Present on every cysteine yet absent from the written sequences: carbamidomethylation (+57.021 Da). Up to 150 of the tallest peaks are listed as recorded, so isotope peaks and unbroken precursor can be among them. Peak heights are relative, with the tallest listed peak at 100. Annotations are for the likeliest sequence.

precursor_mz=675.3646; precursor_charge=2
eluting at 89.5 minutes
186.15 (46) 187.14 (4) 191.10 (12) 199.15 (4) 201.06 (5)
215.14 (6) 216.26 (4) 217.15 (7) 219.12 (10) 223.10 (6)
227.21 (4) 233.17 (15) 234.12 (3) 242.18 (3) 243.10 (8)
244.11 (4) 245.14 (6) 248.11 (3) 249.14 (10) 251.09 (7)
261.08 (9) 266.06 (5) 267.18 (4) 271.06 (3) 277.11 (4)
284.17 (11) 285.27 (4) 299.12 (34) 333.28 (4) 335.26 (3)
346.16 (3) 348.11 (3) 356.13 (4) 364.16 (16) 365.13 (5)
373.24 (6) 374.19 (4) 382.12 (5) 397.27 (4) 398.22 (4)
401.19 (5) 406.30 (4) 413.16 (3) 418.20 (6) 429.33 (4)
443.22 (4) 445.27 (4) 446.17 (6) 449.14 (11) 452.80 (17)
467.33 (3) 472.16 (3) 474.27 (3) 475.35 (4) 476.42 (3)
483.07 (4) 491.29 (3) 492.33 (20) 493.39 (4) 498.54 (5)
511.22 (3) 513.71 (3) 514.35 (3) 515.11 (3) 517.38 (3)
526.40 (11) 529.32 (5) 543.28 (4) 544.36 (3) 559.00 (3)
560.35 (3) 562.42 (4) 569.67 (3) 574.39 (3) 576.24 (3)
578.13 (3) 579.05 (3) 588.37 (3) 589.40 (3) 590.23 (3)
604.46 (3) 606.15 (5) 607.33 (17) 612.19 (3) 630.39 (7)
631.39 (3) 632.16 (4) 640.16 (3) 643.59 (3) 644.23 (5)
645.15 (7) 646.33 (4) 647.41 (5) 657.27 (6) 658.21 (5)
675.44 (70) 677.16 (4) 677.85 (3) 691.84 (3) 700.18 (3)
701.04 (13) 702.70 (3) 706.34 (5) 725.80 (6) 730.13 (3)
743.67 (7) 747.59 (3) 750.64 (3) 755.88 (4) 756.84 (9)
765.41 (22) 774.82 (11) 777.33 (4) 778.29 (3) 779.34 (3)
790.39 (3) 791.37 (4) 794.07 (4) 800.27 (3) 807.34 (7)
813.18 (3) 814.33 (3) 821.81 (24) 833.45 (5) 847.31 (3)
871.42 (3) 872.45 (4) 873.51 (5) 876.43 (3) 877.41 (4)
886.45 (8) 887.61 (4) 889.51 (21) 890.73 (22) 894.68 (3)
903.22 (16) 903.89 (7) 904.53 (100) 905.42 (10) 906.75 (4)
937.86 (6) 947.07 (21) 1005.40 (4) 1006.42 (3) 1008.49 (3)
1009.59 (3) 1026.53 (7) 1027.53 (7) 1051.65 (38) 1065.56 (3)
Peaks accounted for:
y4	492.33
y5 +N[Deamidated]	607.33
y8 +PTV	904.53
y8 2+	452.80
y9 +F	1051.65
b2 +GQ	186.15
b3 +I	299.12
b5 +FP	543.28
b4-NH3	429.33
y9 2+ or b5-NH3	526.40
y4 M+1	493.39
y8 M+1	905.42
Candidate peptides:
* GQIFPTVN[Deamidated]GLFR - good
Modifications: deamidation on N8; Elemental formula: C63H96N16O17; Matched intensity: 27%; Stretches of unproven order: G1-Q2, T6-V7, G9-R12

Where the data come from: Organism(s): Mus musculus. The sample: material: oncogene-expressing (E1A, HRas G12V) mouse embryonic fibroblasts; genotype: Rnf144b knockdown (shRNA); medium: DMEM with 10% FBS. The protease here was trypsin. MS instrument: Orbitrap Eclipse | fragmentation: HCD. MS2 resolution: low (0.5 m/z tolerance).